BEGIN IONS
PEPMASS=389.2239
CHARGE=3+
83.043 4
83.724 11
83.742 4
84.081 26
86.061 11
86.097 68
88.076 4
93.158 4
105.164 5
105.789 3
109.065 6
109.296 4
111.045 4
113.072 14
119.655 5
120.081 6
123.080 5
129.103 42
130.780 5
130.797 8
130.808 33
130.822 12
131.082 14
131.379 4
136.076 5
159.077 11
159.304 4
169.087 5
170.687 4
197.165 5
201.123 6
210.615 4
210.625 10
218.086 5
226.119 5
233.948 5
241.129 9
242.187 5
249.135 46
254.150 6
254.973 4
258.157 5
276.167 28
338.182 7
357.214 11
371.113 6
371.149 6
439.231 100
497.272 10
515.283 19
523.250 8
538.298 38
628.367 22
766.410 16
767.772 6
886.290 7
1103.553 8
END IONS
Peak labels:
  338.182 y2 +RY
  439.231 y3 +T
  538.298 y4 +V
  766.410 y6 +DI
  159.077 b2 +GT
  515.283 b5 +IKD
  628.367 b6 +I
  254.150 b3-H2O
  497.272 b5-H2O
  131.082 a2
  201.123 internal VT
  242.187 internal IK
  258.157 internal TR
  357.214 internal IKD
  84.081 immonium K-NH3
  86.097 immonium L/I
  136.076 immonium Y
ID: GTIKDIVTRY (high, 99%)
Elemental formula: C52H88N14O16 | Mass error: -0.3 ppm | Matched intensity: 50% | Neutral mass: 1164.650 Da | Stretches of unproven order: G1-T2, I3-K4, R9-Y10

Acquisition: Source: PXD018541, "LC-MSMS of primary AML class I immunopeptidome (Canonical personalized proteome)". Derived from Homo sapiens. About 98 million thawed leukemic blasts were snap-frozen. MHC class I peptides were immunopurified and analysed by label-free LC-MS/MS on a Q Exactive HF, mostly in two technical replicates per sample. Sample conditions: material: leukemic blasts; clinical group: acute myeloid leukemia; extract: MHC class I peptides. Protease: none. Acquisition instrument: Q Exactive HF.